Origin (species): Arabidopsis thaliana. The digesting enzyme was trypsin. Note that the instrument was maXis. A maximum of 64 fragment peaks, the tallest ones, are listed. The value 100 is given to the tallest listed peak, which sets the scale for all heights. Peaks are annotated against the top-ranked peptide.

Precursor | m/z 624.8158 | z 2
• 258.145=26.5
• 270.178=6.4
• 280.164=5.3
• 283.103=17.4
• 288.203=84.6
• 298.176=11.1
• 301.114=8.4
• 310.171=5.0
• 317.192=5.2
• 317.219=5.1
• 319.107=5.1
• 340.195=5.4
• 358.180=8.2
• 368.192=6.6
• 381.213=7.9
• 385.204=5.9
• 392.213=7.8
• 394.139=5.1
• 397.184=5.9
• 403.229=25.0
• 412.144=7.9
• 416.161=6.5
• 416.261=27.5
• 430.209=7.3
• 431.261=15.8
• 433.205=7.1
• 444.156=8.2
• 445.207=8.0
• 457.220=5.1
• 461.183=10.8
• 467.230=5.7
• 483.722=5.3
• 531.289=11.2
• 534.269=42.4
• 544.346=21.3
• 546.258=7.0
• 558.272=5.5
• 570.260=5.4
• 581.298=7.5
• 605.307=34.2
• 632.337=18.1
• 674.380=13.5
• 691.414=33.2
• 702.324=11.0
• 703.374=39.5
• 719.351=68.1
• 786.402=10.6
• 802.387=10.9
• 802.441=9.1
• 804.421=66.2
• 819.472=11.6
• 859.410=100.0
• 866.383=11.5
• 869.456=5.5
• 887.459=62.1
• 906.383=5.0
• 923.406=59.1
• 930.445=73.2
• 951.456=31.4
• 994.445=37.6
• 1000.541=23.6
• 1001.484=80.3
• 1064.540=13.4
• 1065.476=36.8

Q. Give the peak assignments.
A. 317.192 (y3 +AAR); 416.261 (y4 +V); 531.289 (y5 +D); 632.337 (y6 +T); 703.374 (y7 +A); 804.421 (y8 +T); 951.456 (y9 +M[Oxidation]); 1064.540 (y10 +I); 581.298 (y11^2+ +P); 298.176 (b3 +SPI); 445.207 (b4 +M[Oxidation]); 546.258 (b5 +T); 786.402 (y8-H2O); 887.459 (y9-CH4SO); 467.230 (y9-H2O^2+); 1000.541 (y10-CH4SO); 280.164 (b3-H2O); 381.213 (b4-CH4SO); 270.178 (a3); 358.180 (internal PIM[Oxidation])

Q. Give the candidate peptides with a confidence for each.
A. SPIM[Oxidation]TATDVAAR (very strong, 99%)

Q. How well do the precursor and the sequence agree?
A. -0.8 ppm, based on a calculated m/z of 624.8163.